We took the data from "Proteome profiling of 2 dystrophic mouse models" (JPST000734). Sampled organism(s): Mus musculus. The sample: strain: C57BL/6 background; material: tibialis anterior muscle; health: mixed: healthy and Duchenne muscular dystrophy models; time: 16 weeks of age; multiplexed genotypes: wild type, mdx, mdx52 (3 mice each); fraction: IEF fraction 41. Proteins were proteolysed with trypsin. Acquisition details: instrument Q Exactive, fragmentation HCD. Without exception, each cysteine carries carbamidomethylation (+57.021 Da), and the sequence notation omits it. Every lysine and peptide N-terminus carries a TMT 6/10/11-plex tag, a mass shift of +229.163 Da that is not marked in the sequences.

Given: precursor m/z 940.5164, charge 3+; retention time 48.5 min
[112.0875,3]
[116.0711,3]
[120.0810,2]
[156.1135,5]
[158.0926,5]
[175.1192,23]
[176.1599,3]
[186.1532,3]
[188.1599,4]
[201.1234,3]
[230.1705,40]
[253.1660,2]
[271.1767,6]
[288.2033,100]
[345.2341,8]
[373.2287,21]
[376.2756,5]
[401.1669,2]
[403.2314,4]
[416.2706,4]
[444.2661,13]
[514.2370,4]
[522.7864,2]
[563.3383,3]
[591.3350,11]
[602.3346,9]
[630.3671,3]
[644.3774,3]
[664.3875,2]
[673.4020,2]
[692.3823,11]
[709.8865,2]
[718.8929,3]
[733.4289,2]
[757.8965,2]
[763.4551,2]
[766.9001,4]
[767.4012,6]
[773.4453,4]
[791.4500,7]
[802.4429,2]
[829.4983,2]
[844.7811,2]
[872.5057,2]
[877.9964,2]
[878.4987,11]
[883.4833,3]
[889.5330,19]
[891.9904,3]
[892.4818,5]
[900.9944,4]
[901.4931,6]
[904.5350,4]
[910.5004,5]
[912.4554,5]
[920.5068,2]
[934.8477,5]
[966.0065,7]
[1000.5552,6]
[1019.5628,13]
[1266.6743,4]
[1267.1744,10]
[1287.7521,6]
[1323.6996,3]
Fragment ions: y1 +R 175.1192, y2 +L 288.2033, y3 +D 403.2314, y5 +KE 889.5330, y9 1287.7521, y9^2 644.3774, y13^2 900.9944, b1 +E(+14.02) 373.2287, b2 +A 444.2661, b3 +F 591.3350, b4 +T 692.3823, b5 +V 791.4500, b6 +I 904.5350, b7 +D 1019.5628, b11^2 766.9001, b15^2 966.0065, b18^2 +KED 1266.6743, y1-17 158.0926, y2-17 271.1767, y5-17 872.5057, y13-18^2 891.9904, y13-17^2 892.4818, b5-18 773.4453, b11-18^2 757.8965, a1 345.2341, a2 416.2706, a3 563.3383, a4 664.3875, a5 763.4551, prec-17^3 934.8477, internal TV 201.1234, internal DQNR 514.2370, internal DKE 602.3346, imm(R-17) 112.0875, imm(F) 120.0810, whole tag 230.1705, b11^2 isotope 767.4012, y13^2 isotope 901.4931, b18^2 isotope 1267.1744
Candidate peptides: {"E(+14.02)AFTVIDQNRDGIIDKEDLR": 0.90}
PTMs: methylation on E1
Chemical formula: C117[13C]8H205N31[15N]2O40
Precursor error: +1.5 ppm
Explained intensity: 82%